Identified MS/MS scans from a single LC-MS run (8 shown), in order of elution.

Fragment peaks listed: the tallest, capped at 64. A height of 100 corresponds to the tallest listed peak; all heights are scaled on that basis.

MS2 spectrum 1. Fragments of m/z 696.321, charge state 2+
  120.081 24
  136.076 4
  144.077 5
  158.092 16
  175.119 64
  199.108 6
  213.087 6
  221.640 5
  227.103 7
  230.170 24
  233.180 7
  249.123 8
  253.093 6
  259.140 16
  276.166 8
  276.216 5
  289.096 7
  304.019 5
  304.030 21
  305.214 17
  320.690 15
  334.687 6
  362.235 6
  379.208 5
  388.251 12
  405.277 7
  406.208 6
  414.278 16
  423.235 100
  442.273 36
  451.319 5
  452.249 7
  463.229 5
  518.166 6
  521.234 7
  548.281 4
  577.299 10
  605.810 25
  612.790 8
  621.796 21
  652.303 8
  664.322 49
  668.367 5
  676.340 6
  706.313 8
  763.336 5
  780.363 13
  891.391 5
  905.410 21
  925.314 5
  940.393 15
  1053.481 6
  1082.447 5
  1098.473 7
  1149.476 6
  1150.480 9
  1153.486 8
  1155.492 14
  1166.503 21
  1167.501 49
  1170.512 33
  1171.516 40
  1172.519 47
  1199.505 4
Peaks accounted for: 175.12 (y1 +R), 276.17 (y2 +T), 423.24 (y3 +F), 652.30 (y6 +GGD), 780.36 (y7 +Q), 940.39 (y8 +C[Carbamidomethyl]), 452.25 (b1 +[TMTpro]-M[Oxidation]), 158.09 (y1-17), 259.14 (y2-17), 406.21 (y3-17), 521.23 (y4-17), 763.34 (y7-17), 548.28 (b2-64), 676.34 (b3-64), 905.41 (b6-64), 1098.47 (b7-18), 1199.51 (b8-18), 664.32 (parent-64^2), 120.08 (imm F), 305.21 (tag ion)
Sequences that fit:
1. [TMTpro]-M[Oxidation]C[Carbamidomethyl]QGGDFTR | very strong
PTMs: a TMTpro tag on the N-terminus, oxidation on M1 and carbamidomethylation on C2 | Molecular formula: C50[13C]7H91N15[15N]2O19S2

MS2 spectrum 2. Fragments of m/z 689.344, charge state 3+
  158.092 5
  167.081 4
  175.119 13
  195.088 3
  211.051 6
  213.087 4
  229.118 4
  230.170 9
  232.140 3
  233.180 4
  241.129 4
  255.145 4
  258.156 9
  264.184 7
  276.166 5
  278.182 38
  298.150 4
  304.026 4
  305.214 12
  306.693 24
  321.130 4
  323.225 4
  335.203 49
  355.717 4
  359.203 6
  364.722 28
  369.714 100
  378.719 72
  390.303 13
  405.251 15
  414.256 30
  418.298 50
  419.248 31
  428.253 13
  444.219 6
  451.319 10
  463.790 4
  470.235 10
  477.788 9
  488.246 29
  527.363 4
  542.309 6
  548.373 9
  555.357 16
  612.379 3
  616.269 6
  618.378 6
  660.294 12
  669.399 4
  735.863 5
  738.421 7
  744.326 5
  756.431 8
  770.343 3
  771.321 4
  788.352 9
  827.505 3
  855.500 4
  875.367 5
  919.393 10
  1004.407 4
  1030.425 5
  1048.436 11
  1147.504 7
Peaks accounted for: 175.12 (y1 +R), 276.17 (y2 +T), 418.30 (b1 +[TMTpro]-I), 555.36 (b2 +H), 278.18 (b2^2), 612.38 (b3 +G), 306.69 (b3^2), 669.40 (b4 +G), 335.20 (b4^2), 756.43 (b5 +S), 378.72 (b5^2), 855.50 (b6 +V), 428.25 (b6^2), 477.79 (b7^2 +V), 542.31 (b8^2 +E), 158.09 (y1-17), 258.16 (y2-18), 919.39 (y8-64), 1048.44 (y9-64), 1147.50 (y10-64), 738.42 (b5-18), 369.71 (b5-18^2), 419.25 (b6-18^2), 390.30 (a1), 527.36 (a2), 827.51 (a6), 195.09 (int. HG), 229.12 (int. VE), 305.21 (tag ion)
Sequences that fit:
1. [TMTpro]-IHGGSVVEM[Oxidation]QGDEMTR | strong
2. [TMTpro]-IHGGSVVEMQGDEM[Oxidation]TR | very weak
The doubt is over which residue is modified.
PTMs: a TMTpro tag on the N-terminus and oxidation on M9 | Molecular formula: C78[13C]7H141N23[15N]2O30S2 | From protein: Isocitrate dehydrogenase [NADP] cytoplasmic (Idh1, P41562)

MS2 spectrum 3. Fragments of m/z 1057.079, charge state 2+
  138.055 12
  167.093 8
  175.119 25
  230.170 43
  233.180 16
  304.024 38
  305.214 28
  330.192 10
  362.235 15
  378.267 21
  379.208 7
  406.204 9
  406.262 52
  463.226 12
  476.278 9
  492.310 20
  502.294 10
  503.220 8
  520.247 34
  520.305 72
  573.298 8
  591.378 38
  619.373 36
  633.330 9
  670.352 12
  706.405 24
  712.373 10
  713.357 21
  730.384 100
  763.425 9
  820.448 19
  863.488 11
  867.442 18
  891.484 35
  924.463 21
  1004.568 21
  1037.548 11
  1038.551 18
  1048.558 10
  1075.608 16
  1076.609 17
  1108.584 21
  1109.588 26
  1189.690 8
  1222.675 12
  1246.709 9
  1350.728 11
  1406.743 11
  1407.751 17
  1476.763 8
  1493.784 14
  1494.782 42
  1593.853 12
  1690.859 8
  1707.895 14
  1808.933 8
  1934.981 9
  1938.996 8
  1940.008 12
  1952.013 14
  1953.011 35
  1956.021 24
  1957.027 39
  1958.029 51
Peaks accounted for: 175.12 (y1 +R), 406.20 (y4 +SGS), 463.23 (y5 +G), 520.25 (y6 +G), 633.33 (y7 +L), 730.38 (y8 +P), 867.44 (y9 +H), 924.46 (y10 +G), 1037.55 (y11 +L), 1108.58 (y12 +A), 1406.74 (y16), 1493.78 (y17 +S), 406.26 (b1 +[TMTpro]-T), 520.31 (b2 +N), 619.37 (b3 +V), 706.41 (b4 +S), 763.43 (b5 +G), 820.45 (b6 +G), 891.48 (b7 +A), 1004.57 (b8 +I), 1075.61 (b9 +A), 503.22 (y6-17), 712.37 (y8-18), 713.36 (y8-17), 1476.76 (y17-17), 502.29 (b2-18), 378.27 (a1), 492.31 (a2), 591.38 (a3), 863.49 (a7), 379.21 (int. ALGH), 305.21 (tag ion), 1038.55 (y11 iso1), 1076.61 (b9 iso1), 1109.59 (y12 iso1), 1407.75 (y16 iso1), 1494.78 (y17 iso1)
Sequences that fit:
1. [TMTpro]-TNVSGGAIALGHPLGGSGSR via the M+1 peak | very strong
PTMs: a TMTpro tag on the N-terminus | Molecular formula: C83[13C]7H151N27[15N]2O29 | From protein: 3-ketoacyl-CoA thiolase, mitochondrial (Acaa2, P13437)

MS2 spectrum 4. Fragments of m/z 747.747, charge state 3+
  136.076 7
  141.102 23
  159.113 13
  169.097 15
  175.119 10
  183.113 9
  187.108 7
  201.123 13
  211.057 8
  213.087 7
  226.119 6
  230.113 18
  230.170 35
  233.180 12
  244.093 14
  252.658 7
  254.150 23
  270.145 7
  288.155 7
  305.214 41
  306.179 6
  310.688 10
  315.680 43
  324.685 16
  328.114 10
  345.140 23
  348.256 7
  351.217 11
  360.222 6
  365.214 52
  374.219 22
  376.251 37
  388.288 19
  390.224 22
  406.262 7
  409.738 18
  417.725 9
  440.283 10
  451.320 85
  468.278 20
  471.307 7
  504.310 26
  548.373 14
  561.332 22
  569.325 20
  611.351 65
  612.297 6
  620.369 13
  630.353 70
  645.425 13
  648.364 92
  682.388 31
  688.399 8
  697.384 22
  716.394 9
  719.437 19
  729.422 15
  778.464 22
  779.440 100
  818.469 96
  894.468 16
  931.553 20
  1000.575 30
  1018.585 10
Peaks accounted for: 451.32 (y1 +K[TMTpro]), 611.35 (y2 +C[Carbamidomethyl]), 306.18 (y2^2), 682.39 (y3 +A), 779.44 (y4 +P), 390.22 (y4^2), 894.47 (y5 +D), 376.25 (b1 +[TMTpro]-A), 504.31 (b2 +Q), 561.33 (b3 +G), 648.36 (b4 +S), 818.47 (b6 +VA), 931.55 (b7 +L), 1018.59 (b8 +S), 630.35 (b4-18), 729.42 (b5-18), 1000.58 (b8-18), 348.26 (a1), 620.37 (a4), 141.10 (int. PA-28), 159.11 (int. SV-28), 169.10 (int. PA), 183.11 (int. LS-18), 187.11 (int. SV), 201.12 (int. LS), 213.09 (int. DP), 230.11 (int. TQ), 244.09 (int. QD), 270.15 (int. SVT-18), 288.16 (int. SVT), 345.14 (int. TQD), 305.21 (tag ion)
Sequences that fit:
1. [TMTpro]-AQGSVALSVTQDPAC[Carbamidomethyl]K[TMTpro] via the M+1 peak | very strong
PTMs: a TMTpro tag on the N-terminus, carbamidomethylation on C15 and a TMTpro tag on K16 | Molecular formula: C83[13C]14H164N22[15N]4O31S | From protein: 3-hydroxyanthranilate 3,4-dioxygenase (Haao, P46953)

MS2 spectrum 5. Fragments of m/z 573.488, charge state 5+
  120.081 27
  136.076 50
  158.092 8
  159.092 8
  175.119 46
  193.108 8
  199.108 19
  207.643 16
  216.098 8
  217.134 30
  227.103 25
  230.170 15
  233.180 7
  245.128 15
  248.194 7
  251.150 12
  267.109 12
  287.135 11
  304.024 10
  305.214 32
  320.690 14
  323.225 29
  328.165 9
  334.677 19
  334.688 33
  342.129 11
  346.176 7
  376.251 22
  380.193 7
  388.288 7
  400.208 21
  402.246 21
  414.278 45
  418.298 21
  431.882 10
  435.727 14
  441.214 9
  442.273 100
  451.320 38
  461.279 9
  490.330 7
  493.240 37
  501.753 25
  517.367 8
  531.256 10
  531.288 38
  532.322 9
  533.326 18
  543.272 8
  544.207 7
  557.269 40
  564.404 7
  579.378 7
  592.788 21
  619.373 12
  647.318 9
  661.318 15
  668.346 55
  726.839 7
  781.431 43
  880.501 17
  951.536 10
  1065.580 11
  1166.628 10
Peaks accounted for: 175.12 (y1 +R), 402.25 (y3 +VQ), 531.29 (y4 +E), 668.35 (y5 +H), 334.68 (y5^2), 781.43 (y6 +I), 880.50 (y7 +V), 951.54 (y8 +A), 1065.58 (y9 +N), 1166.63 (y10 +T), 442.27 (b1 +[TMTpro]-H), 334.69 (b3^2 +PE), 400.21 (b4^2 +M), 435.73 (b5^2 +A), 493.24 (b6^2 +D), 557.27 (b7^2 +Q), 592.79 (b8^2 +A), 661.32 (b9^2 +H), 441.21 (b9^3), 726.84 (b10^2 +M), 158.09 (y1-17), 414.28 (a1), 199.11 (int. PE-28), 216.10 (int. TN), 217.13 (int. PF-28), 227.10 (int. PE), 245.13 (int. PF), 251.15 (int. IH), 267.11 (int. HE), 287.14 (int. TNA), 328.17 (int. PFT-18), 346.18 (int. PFT), 380.19 (int. IHE), 531.26 (int. PFTNA), 544.21 (int. PEMAD), 120.08 (imm F), 305.21 (tag ion)
Sequences that fit:
1. [TMTpro]-HPEMADQAHMPFTNAVIHEVQR via the M+1 peak | very strong
PTMs: a TMTpro tag on the N-terminus | Molecular formula: C118[13C]7H193N35[15N]2O36S2 | From protein: Cytochrome P450 2D3 (Cyp2d3, P12938)

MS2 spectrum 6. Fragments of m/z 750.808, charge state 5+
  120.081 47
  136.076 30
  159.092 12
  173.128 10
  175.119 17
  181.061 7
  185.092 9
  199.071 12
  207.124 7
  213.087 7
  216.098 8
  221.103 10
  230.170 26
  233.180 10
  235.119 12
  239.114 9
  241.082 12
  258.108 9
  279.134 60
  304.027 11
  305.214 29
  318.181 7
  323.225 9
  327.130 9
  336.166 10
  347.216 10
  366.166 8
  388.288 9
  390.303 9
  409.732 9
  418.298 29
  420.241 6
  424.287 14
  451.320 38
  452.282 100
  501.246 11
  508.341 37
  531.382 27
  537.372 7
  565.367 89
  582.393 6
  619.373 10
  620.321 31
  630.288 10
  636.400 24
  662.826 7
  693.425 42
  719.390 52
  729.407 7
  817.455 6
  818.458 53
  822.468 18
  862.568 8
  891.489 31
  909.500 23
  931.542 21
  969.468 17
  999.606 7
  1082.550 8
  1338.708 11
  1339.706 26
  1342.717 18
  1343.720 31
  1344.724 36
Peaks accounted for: 451.32 (y1 +K[TMTpro]), 508.34 (y2 +G), 636.40 (y3 +Q), 862.57 (y5 +LI), 452.28 (b1 +[TMTpro]-F), 565.37 (b2 +I), 693.43 (b3 +Q), 822.47 (b4 +E), 909.50 (b5 +S), 619.37 (y3-17), 891.49 (b5-18), 424.29 (a1), 537.37 (a2), 318.18 (int. IFG), 120.08 (imm F), 305.21 (tag ion)
Sequences that fit:
1. [TMTpro]-FIQESIFGLC[Carbamidomethyl]PHM[Oxidation]TEDNK[TMTpro]DLIQGK[TMTpro] via the M+1 peak | strong
PTMs: a TMTpro tag on the N-terminus, carbamidomethylation on C10, oxidation on M13, a TMTpro tag on K18 and a TMTpro tag on K24 | Molecular formula: C148[13C]21H269N35[15N]6O49S2 | From protein: Protein disulfide-isomerase A3 (Pdia3, P11598)

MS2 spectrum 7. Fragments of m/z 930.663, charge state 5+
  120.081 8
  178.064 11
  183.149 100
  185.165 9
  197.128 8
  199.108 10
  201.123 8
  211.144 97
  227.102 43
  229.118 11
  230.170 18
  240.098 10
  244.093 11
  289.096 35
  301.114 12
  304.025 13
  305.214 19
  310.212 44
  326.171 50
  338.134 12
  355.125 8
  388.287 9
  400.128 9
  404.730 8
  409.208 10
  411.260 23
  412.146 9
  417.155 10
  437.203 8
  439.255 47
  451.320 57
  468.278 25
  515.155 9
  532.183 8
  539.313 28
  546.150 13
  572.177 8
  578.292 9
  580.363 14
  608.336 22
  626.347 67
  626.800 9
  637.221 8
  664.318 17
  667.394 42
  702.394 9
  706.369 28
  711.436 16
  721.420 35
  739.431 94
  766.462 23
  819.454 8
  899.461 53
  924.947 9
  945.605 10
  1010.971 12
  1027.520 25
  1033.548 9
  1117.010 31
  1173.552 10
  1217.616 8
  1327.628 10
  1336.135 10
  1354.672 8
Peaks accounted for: 451.32 (y1 +K[TMTpro]), 580.36 (y2 +E), 667.39 (y3 +S), 766.46 (y4 +V), 1217.62 (y7 +C[Carbamidomethyl]QY), 1354.67 (y8 +H), 924.95 (y12^2), 1010.97 (y14^2 +GD), 1117.01 (y16^2 +PD), 1173.55 (y17^2 +L), 1336.14 (y20^2 +PEV), 468.28 (b1 +[TMTpro]-Y), 539.31 (b2 +A), 626.35 (b3 +S), 739.43 (b4 +I), 899.46 (b5 +C[Carbamidomethyl]), 1027.52 (b6 +Q), 1327.63 (b9 +QN[Deamidated]G), 608.34 (b3-18), 721.42 (b4-18), 711.44 (a4), 183.15 (int. PI-28), 197.13 (int. VP), 199.11 (int. EP-28), 201.12 (int. SI), 211.14 (int. PI), 227.10 (int. EP), 229.12 (int. VE), 244.09 (int. QN[Deamidated]), 289.10 (int. C[Carbamidomethyl]Q), 301.11 (int. QN[Deamidated]G), 310.21 (int. LVP), 326.17 (int. VEP), 417.16 (int. C[Carbamidomethyl]QQ), 439.26 (int. PIVE), 532.18 (int. C[Carbamidomethyl]QQN[Deamidated]), 637.22 (int. PDGDHD), 305.21 (tag ion)
Sequences that fit:
1. [TMTpro]-YASIC[Carbamidomethyl]QQN[Deamidated]GLVPIVEPEVLPDGDHDLEHC[Carbamidomethyl]QYVSEK[TMTpro] via the M+1 peak | strong
PTMs: a TMTpro tag on the N-terminus, carbamidomethylation on C5, deamidation on N8, carbamidomethylation on C29 and a TMTpro tag on K35 | Molecular formula: C191[13C]14H317N47[15N]4O67S2 | From protein: Fructose-bisphosphate aldolase B (Aldob, P00884)

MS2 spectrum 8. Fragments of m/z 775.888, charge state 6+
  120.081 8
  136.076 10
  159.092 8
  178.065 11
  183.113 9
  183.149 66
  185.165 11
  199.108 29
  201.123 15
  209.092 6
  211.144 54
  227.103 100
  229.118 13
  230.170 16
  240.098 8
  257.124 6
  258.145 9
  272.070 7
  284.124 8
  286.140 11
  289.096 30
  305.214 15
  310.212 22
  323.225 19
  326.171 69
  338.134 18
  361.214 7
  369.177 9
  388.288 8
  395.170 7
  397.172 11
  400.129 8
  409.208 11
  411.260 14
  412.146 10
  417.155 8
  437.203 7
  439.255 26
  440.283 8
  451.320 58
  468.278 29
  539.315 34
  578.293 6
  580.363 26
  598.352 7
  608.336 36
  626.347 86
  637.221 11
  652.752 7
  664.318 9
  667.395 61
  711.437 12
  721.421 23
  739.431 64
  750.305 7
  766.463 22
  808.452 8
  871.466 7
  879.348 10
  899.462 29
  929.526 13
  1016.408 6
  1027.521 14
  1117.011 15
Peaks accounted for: 451.32 (y1 +K[TMTpro]), 580.36 (y2 +E), 667.40 (y3 +S), 766.46 (y4 +V), 929.53 (y5 +Y), 1117.01 (y16^2), 468.28 (b1 +[TMTpro]-Y), 539.32 (b2 +A), 626.35 (b3 +S), 739.43 (b4 +I), 899.46 (b5 +C[Carbamidomethyl]), 1027.52 (b6 +Q), 608.34 (b3-18), 721.42 (b4-18), 440.28 (a1), 598.35 (a3), 711.44 (a4), 871.47 (a5), 183.11 (int. SI-18), 183.15 (int. PI-28), 199.11 (int. EP-28), 201.12 (int. SI), 209.09 (int. EP-18), 211.14 (int. PI), 227.10 (int. EP), 229.12 (int. VE), 257.12 (int. QQ), 286.14 (int. N[Deamidated]GL), 289.10 (int. C[Carbamidomethyl]Q), 310.21 (int. LVP), 326.17 (int. VEP), 417.16 (int. C[Carbamidomethyl]QQ), 439.26 (int. PIVE), 637.22 (int. PDGDHD), 136.08 (imm Y), 305.21 (tag ion)
Sequences that fit:
1. [TMTpro]-YASIC[Carbamidomethyl]QQN[Deamidated]GLVPIVEPEVLPDGDHDLEHC[Carbamidomethyl]QYVSEK[TMTpro] via the M+2 peak | strong
PTMs: a TMTpro tag on the N-terminus, carbamidomethylation on C5, deamidation on N8, carbamidomethylation on C29 and a TMTpro tag on K35 | Molecular formula: C191[13C]14H317N47[15N]4O67S2 | From protein: Fructose-bisphosphate aldolase B (Aldob, P00884)

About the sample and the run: The sample comes from Rattus norvegicus. Male Wistar rats were fed the direct thyroid toxicant propylthiouracil or the indirect toxicant phenytoin at two doses for 2 or 4 weeks, or 4 weeks plus 2 weeks recovery, with vehicle-diet controls, to study thyroid toxicity by multi-omics. Liver and thyroid proteomes were measured in TMTpro 16-plex mixes, each combining treatment groups, controls and a pooled reference. The runs here are the two fractions of one liver TMT mix. Sample conditions: strain: Wistar (RjHan:WI), male; material: liver; fraction: 2. Digestion: trypsin. Acquisition: HCD on Q Exactive HF.